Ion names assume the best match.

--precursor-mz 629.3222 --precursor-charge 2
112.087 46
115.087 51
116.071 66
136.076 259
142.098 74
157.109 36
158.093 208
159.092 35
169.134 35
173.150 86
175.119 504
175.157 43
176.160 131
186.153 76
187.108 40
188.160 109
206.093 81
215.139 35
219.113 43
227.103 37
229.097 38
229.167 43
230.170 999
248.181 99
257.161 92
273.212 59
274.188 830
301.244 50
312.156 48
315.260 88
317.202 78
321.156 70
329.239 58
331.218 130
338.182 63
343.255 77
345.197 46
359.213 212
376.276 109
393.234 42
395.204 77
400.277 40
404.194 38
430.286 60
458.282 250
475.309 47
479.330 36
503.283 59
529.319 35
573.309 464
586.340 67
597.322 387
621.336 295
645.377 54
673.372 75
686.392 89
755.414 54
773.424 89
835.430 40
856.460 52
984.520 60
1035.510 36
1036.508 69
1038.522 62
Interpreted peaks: 112.087: immonium R-NH3; 136.076: immonium Y; 157.109: y1-H2O; 158.093: y1-NH3; 175.119: y1; 230.170: intact tag; 321.156: y2-NH3; 331.218: a1; 338.182: y2; 359.213: b1; 430.286: a2; 458.282: b2; 573.309: b3; 597.322: precursor-CH4SO++; 621.336: y5-CH4SO; 686.392: b4; 755.414: b5-H2O; 773.424: b5; 835.430: y7-CH4SO; 856.460: b6-CH4SO
Suggested sequence: [TMT6plex]-EVDLSM[Oxidation]YR
Certainty: 0.99
Calculated mass: 1256.6274 Da; Precursor mass error: +2.0 ppm; Intensity explained: 56%; Backbone bonds with an ion: 7 of 7; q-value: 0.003; From protein: Tr-type G domain-containing protein (EHUX00137_LOCUS10795, A0A7S3RYX1); Organism: Emiliania huxleyi; Stretches of unproven order: none

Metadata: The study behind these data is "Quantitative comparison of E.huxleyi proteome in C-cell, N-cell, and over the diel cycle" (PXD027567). Sampled organism(s): Emiliania huxleyi. Protease for the digest: trypsin. Recorded with HCD fragmentation (instrument: Q Exactive HF).